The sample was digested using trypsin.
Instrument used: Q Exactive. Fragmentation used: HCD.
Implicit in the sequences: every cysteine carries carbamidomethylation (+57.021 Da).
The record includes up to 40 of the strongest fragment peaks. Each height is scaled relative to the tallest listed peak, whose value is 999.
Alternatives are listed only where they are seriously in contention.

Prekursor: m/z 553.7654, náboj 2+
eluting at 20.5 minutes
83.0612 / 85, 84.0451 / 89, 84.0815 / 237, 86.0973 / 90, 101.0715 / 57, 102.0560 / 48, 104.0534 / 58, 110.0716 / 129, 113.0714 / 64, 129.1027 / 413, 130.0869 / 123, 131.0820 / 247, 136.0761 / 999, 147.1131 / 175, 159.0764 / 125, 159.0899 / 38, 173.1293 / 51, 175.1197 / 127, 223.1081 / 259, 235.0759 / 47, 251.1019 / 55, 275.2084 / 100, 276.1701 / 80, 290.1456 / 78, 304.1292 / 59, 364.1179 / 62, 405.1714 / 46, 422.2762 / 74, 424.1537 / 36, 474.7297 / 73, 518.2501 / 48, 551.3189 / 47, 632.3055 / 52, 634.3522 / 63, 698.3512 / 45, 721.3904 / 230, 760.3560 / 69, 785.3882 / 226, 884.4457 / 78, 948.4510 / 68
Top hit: ASYSM[Oxidation]EFKK
Reliability: firm
Other candidates: none close
Chemical formula: C49H75N11O16S
Error: +4.4 ppm
Cleavages seen: 8 of 8
Order taken from the database: none
Annotated peaks:
| m/z | ion |
|---|---|
| 147.1131 | y1 +K |
| 275.2084 | y2 +K |
| 422.2762 | y3 +F |
| 551.3189 | y4 +E |
| 698.3512 | y5 +M[Oxidation] |
| 785.3882 | y6 +S |
| 948.4510 | y7 +Y |
| 474.7297 | y7^2+ |
| 518.2501 | y8^2+ +S |
| 159.0764 | b2 +AS |
| 129.1027 | y1-H2O |
| 130.0869 | y1-NH3 |
| 634.3522 | y5-CH4SO |
| 721.3904 | y6-CH4SO |
| 304.1292 | b3-H2O |
| 131.0820 | a2 |
| 223.1081 | internal SY-CO |
| 235.0759 | internal SM[Oxidation] |
| 251.1019 | internal SY |
| 276.1701 | internal FK |
| 364.1179 | internal SM[Oxidation]E |
| 424.1537 | internal M[Oxidation]EF |
| 84.0451 | imm. E-H2O |
| 84.0815 | imm. K-NH3 |
| 102.0560 | imm. E |
| 104.0534 | imm. M |
| 136.0761 | imm. Y |